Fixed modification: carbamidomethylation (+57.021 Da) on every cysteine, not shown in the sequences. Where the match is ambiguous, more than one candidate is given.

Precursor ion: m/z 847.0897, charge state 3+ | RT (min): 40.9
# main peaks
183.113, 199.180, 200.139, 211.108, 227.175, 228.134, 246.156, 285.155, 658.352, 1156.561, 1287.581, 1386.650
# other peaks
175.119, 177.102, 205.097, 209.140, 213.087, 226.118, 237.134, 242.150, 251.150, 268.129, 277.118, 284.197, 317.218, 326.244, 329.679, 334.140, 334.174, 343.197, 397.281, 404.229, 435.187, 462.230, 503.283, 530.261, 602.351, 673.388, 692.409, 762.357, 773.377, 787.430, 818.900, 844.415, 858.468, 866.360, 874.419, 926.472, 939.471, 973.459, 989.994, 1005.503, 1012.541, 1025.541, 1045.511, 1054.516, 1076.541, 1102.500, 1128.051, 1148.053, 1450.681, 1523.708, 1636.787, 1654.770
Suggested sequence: NLGFETLQLHVGQEEADPVTDAR, 0.99
Calculated mass: 2538.2350 Da | Precursor error: +4.8 ppm | Share of listed intensity explained: 75% | Bonds covered: 16 of 22 | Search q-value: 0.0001 | Observed mass: 2538.247 Da
Matched peaks:
ion	m/z
y(1)	175.12
y(2)	246.16
y(4)	462.23
y(6)	658.35
y(6)^2	329.68
y(7)	773.38
y(8)	844.42
y(9)	973.46
y(10)	1102.50
y(12)	1287.58
y(13)	1386.65
y(14)	1523.71
y(14)^2	762.36
y(15)	1636.79
y(15)^2	818.90
y(17)^2	939.47
y(19)^2	1054.52
y(20)^2	1128.05
y(21)^2	1156.56
b(2)	228.13
b(3)	285.16
y(16)-NH3^2	874.42
y(19)-H2O^2	1045.51
y(21)-NH3^2	1148.05
b(2)-NH3	211.11
b(3)-NH3	268.13
a(2)	200.14
GF-CO internal	177.10
GF internal	205.10
HV-CO internal	209.14
DP internal	213.09
HV internal	237.13
LQ internal	242.15
LH internal	251.15
FE internal	277.12
GFE internal	334.14
TLQ internal	343.20
GFET internal	435.19
Likely also present: IIVAYWSQTGNTEAM[Oxidation]ANAVGEGIK (3+, m/z 847.09): b(2) 227.18, y(3) 317.22, b(3) 326.24, b(4) 397.28, y(5) 503.28, y(6) 602.35, y(7) 673.39, y(8) 787.43, y(9) 858.47, y(10) 1005.50, y(11) 1076.54

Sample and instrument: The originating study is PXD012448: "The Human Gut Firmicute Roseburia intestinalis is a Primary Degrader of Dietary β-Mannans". The sample is from Roseburia intestinalis L1-82. Sample conditions: strain: L1-82; genome: PRJNA30005; medium: YCFA with 0.5% glucose; time: mid-exponential phase. Digest: trypsin. Fragmentation by HCD; spectra measured on Q Exactive.